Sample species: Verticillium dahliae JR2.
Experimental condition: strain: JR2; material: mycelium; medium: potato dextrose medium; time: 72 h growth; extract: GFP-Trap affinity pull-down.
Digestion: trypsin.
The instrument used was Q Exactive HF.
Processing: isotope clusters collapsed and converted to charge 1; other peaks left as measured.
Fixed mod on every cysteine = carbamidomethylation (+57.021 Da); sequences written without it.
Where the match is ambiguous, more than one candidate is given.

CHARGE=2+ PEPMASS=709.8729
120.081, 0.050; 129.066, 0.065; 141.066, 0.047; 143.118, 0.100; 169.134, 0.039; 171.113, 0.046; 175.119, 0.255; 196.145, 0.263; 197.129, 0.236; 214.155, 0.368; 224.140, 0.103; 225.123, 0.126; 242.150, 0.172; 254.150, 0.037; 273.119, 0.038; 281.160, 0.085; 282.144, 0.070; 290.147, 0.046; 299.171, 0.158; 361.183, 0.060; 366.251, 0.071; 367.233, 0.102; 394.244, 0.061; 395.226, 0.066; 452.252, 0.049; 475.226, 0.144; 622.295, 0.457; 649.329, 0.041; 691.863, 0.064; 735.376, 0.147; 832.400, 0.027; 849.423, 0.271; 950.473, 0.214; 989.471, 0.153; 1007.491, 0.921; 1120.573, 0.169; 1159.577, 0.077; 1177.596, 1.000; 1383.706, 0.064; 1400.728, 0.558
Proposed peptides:
1. QLGLGTNIFNADR: 99%
Modified residues: none
Theoretical neutral mass: 1417.7314 Da
Precursor mass error: -0.1 ppm
Bonds covered: 11 of 12
Protein match: Plasma membrane ATPase (BJF96_g5017, A0A2J8C3N6)
Protein's organism: Verticillium dahliae
Neutral mass: 1417.731 Da
Stretches of unproven order: Q1-L2
Fragment assignments:
120.081 → immonium F
143.118 → internal-LG-CO
171.113 → internal-LG
175.119 → y1
214.155 → a2
224.140 → b2-H2O
225.123 → b2-NH3
242.150 → b2
273.119 → y2-NH3
281.160 → b3-H2O
282.144 → b3-NH3
290.147 → y2
299.171 → b3
361.183 → y3
394.244 → b4-H2O
395.226 → b4-NH3
452.252 → b5-NH3
475.226 → y4
622.295 → y5
735.376 → y6
832.400 → y7-NH3
849.423 → y7
950.473 → y8
989.471 → y9-H2O
1007.491 → y9
1120.573 → y10
1159.577 → y11-H2O
1177.596 → y11